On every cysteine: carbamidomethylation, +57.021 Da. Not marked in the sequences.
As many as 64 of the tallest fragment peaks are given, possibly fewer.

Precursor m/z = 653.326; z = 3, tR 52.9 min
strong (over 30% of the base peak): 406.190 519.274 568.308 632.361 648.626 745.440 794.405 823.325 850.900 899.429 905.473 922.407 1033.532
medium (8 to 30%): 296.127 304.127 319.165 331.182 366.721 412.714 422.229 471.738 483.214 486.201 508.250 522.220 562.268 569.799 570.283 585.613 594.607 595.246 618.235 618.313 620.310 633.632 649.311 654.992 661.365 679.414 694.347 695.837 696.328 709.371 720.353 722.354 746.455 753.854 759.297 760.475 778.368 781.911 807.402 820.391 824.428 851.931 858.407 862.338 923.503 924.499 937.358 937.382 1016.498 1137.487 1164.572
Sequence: NKPLDPEMQCLLLSDGK
Conf.: high
Intensity explained: 41%
Cleavages seen: 10 of 16
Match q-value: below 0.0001
Observed mass: 1956.956 Da
Peak assignments: 319.165 y3+, 406.190 y4+, 519.274 y5+, 632.361 y6+, 745.440 y7+, 905.473 y8+, 1033.532 y9+, 1164.572 y10+, 695.837 y12++, 858.407 y15++, 568.308 b5+, 794.405 b7+, 720.353 b12++, 1016.498 y9-NH3+, 486.201 PEMQ internal

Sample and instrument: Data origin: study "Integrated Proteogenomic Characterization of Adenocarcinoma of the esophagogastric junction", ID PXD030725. Species of origin: Homo sapiens. The sample: material: esophagogastric junction tissue. Enzymatic digestion was performed using trypsin. Instrument for these spectra: autoflex.